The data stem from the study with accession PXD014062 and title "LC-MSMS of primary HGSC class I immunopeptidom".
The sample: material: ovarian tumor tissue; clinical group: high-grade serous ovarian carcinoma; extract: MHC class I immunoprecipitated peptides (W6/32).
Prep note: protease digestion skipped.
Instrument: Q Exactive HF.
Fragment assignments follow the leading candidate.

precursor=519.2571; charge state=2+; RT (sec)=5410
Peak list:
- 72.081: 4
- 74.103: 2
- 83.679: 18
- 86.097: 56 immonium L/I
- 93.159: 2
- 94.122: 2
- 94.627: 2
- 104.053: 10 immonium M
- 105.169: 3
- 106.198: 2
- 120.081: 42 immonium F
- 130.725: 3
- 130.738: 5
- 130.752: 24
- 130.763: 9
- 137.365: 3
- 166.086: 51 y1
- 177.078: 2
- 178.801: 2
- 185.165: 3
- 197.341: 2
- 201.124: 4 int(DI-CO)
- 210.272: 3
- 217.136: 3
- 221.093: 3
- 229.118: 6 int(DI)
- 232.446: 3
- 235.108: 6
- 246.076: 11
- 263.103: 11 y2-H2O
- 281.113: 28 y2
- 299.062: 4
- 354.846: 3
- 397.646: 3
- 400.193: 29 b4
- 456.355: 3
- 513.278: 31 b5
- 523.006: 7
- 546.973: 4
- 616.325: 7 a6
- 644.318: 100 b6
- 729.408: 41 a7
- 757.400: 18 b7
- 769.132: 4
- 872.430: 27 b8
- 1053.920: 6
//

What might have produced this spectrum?
GRADIMIDF
Certainty: firm, 99%
Not ruled out: none found

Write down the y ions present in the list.
y1 and y2.

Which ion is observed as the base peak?
The identity of the m/z 644.318 peak is b6: the first 6 residues (GRADIM), charge 1+.